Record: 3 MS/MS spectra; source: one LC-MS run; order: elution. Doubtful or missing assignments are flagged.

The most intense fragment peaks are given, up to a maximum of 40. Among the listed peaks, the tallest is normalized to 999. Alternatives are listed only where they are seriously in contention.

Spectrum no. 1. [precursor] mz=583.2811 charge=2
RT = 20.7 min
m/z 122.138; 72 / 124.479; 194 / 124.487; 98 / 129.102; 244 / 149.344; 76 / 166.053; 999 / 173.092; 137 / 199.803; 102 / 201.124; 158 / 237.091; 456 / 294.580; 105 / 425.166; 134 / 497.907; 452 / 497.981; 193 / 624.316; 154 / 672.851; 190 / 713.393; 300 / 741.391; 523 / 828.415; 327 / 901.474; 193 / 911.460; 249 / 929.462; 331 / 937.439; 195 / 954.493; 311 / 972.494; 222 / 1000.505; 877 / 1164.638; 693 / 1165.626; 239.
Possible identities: {"EVERQVSTAM(ox)": "probable, 95%"}
Identified fragments: 166.05 -> y1, 173.09 -> y2-CH4SO, 201.12 -> a2, 237.09 -> y2, 425.17 -> y4, 624.32 -> b5-H2O, 713.39 -> a6, 741.39 -> b6, 828.42 -> b7, 901.47 -> a8, 911.46 -> b8-H2O, 929.46 -> b8, 937.44 -> y8, 1000.51 -> b9

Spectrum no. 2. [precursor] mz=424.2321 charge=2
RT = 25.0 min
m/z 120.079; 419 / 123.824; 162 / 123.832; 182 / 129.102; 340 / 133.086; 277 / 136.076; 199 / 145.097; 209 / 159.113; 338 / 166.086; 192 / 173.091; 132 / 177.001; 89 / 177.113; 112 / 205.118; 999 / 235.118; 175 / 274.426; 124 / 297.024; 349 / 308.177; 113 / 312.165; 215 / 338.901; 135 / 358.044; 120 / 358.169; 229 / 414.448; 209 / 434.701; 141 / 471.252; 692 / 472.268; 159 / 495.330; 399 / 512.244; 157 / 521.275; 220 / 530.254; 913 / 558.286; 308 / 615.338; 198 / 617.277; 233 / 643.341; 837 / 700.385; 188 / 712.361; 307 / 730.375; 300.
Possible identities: no peptide assigned

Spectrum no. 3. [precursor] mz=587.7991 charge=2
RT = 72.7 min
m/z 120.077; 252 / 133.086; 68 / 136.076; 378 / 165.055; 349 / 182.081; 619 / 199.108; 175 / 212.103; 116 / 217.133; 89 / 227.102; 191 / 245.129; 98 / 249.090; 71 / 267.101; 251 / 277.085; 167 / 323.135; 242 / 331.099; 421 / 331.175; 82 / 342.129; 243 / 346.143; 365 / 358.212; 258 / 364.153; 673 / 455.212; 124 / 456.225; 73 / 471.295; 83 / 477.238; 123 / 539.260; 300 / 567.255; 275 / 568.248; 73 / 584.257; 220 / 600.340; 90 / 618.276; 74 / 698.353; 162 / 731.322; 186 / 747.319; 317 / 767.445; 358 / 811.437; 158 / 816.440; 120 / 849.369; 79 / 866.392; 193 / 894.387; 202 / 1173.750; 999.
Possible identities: {"EPNPFLLPTM(ox)": "probable, 90%"}
Identified fragments: 199.11 -> a2, 227.10 -> b2, 249.09 -> y2-H2O, 267.10 -> y2, 323.14 -> b3-H2O, 346.14 -> y3-H2O, 358.21 -> internal PFL, 364.15 -> y3, 456.23 -> internal PNPF, 471.30 -> internal PFLL, 477.24 -> y4, 567.26 -> b5-H2O, 698.35 -> b6, 811.44 -> b7, 816.44 -> y7-H2O

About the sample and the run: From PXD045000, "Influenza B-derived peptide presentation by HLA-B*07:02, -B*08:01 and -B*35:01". Organism: Homo sapiens. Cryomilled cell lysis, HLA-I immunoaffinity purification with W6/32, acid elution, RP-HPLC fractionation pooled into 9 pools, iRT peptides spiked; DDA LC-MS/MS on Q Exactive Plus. Sample details: strain: C1R.B*35:01; material: B-lymphoblastoid cells; genotype: transfected with HLA-B*35:01; treatment: uninfected; extract: HLA class I peptides immunopurified with W6/32 antibody; fraction: pool 8. Take into account that no protease digestion was applied to these peptides.